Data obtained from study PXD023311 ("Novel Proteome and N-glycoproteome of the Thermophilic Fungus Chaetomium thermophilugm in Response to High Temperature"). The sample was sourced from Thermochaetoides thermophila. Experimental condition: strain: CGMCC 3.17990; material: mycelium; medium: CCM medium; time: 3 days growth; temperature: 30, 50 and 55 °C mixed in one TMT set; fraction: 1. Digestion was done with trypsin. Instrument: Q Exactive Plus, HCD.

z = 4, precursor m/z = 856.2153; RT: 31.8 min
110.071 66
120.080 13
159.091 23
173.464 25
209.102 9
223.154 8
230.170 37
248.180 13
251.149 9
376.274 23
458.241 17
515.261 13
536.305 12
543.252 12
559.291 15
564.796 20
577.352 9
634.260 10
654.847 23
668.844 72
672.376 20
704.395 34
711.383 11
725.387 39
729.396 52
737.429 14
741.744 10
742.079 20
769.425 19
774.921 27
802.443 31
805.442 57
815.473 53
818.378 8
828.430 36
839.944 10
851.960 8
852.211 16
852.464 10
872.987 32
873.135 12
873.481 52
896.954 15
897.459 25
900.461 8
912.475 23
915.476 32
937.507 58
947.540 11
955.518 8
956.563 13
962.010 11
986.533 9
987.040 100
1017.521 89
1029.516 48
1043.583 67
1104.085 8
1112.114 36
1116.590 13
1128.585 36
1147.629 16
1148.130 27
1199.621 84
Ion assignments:
m/z 376.274: y1
m/z 536.305: y2
m/z 704.395: y4
m/z 805.442: y5
m/z 1017.521: y7
m/z 1116.590: y8
m/z 737.429: y9++
m/z 815.473: y11++
m/z 872.987: y12++
m/z 937.507: y13++
m/z 987.040: y14++
m/z 1043.583: y15++
m/z 1112.114: y16++
m/z 741.744: y16+++
m/z 1147.629: y17++
m/z 559.291: b3
m/z 672.376: b4
m/z 729.396: b5
m/z 915.476: b6
m/z 1029.516: b7
m/z 1128.585: b8
m/z 1199.621: b9
m/z 668.844: b10++
m/z 725.387: b11++
m/z 774.921: b12++
m/z 896.954: b14++
m/z 769.425: b17+++
m/z 802.443: b18+++
m/z 873.135: b20+++
m/z 711.383: b5-H2O
m/z 897.459: b6-H2O
m/z 851.960: precursor-NH3++++
m/z 209.102: int AH
m/z 223.154: int HL-CO
m/z 251.149: int HL
m/z 110.071: immonium H
m/z 159.091: immonium W
m/z 230.170: whole tag
m/z 742.079: y16+++ iso1
m/z 852.211: precursor-NH3++++ iso1
m/z 852.464: precursor-NH3++++ iso2
m/z 873.481: y12++ iso1
m/z 1148.130: y17++ iso1
Putative peptide: [TMT6plex]-AEEIGWNVAHLVEDGVK[TMT6plex]VPDTPAC[Carbamidomethyl]K[TMT6plex]
P(correct): 99%
Modifications: a TMT 6/10/11-plex tag on the N-terminus, a TMT 6/10/11-plex tag on K17, carbamidomethylation on C24 and a TMT 6/10/11-plex tag on K25 | Elemental formula: C144[13C]12H248N35[15N]3O45S | Matched intensity: 83% | From protein: Phosphatase-like protein (CTHT_0029560, G0S8E1) | Position in protein: 168-192